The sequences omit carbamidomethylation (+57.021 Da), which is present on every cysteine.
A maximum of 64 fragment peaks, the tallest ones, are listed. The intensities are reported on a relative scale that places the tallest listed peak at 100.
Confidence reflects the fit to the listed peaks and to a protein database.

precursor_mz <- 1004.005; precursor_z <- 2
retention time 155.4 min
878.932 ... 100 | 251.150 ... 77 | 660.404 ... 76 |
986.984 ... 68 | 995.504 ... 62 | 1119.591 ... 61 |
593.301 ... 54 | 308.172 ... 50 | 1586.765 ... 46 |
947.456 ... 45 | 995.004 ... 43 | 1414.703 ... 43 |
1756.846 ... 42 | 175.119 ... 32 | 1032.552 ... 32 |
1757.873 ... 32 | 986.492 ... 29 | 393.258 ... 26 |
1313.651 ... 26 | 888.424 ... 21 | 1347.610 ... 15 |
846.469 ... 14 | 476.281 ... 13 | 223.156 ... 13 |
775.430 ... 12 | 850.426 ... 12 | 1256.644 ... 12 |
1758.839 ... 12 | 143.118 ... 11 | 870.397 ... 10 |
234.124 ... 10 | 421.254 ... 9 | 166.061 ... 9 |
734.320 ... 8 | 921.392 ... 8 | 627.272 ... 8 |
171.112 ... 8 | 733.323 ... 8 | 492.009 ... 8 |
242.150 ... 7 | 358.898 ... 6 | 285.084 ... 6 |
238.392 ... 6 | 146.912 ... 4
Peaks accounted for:
  175.119 y1 +R
  476.281 y4 +STI
  660.404 y6 +AL
  775.430 y7 +D
  846.469 y8 +A
  1032.552 y9 +W
  1119.591 y10 +S
  1256.644 y11 +H
  1313.651 y12 +G
  1414.703 y13 +T
  1586.765 y15 +GD
  850.426 y16²⁺ +L
  1756.846 y17 +G
  878.932 y17²⁺
  947.456 y18²⁺ +H
  251.150 b2 +LH
  308.172 b3 +G
  421.254 b4 +L
  593.301 b6 +GD
  888.424 b9 +TGH
  1347.610 b13
  223.156 a2
  393.258 a4
  995.004 prec-H2O²⁺
  995.504 prec-NH3²⁺
  143.118 internal-GL-CO
  171.112 internal-GL
First choice: LHGLGDTGHSWADALSTIR (99%)
Mods: none; Elemental formula: C87H135N27O28; Calculated monoisotopic mass: 2005.9970 Da; Cleavages seen: 14 of 18; From protein: Acyl-protein thioesterase 2 (LYPLA2, O95372); Position in protein: 30-48; Organism: Homo sapiens; Observed mass: 2005.995 Da; Residues the ladder does not order: G5-D6, A14-L15, S16-I18

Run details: This sample is of Homo sapiens origin. Sample conditions: material: peripheral blood mononuclear cell nuclear extract; treatment: none (nuclear proteome); extract: nuclear extract, FASP digest; method: label-free, SAX fractionation; fraction: SAX pH 5. The spectra were recorded with HCD fragmentation.